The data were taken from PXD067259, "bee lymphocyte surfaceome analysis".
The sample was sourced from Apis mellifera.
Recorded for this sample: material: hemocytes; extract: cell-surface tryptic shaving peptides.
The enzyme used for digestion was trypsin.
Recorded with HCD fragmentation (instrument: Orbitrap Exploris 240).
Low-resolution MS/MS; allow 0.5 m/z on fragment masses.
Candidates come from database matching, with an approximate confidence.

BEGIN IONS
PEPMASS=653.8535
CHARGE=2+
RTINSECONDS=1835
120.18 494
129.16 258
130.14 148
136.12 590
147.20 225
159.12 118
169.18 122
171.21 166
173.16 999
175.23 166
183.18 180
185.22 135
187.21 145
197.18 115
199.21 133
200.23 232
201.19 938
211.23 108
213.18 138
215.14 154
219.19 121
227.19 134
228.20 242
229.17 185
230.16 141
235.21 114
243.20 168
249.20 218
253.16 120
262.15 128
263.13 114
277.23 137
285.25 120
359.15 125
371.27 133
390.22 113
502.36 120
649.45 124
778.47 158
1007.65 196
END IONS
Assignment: SLVTQEFNQIK (99%)
Formula: C58H95N15O19
Calculated monoisotopic mass: 1305.6929 Da
Precursor mass error: -0.3 ppm
Explained intensity: 47%
Backbone bonds with an ion: 6 of 10
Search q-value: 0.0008
Source protein: Nucleoprotein TPR isoform X1 (LOC413792, A0A7M7MP33)
Protein positions: 495-505
Taxon: Apis mellifera
Labelled peaks: [(147.20, "y1"), (502.36, "y4"), (649.45, "y5"), (778.47, "y6"), (1007.65, "y8"), (201.19, "b2"), (129.16, "y1-H2O"), (243.20, "y2-NH3"), (371.27, "y3-NH3"), (183.18, "b2-H2O"), (173.16, "a2"), (120.18, "imm. F")]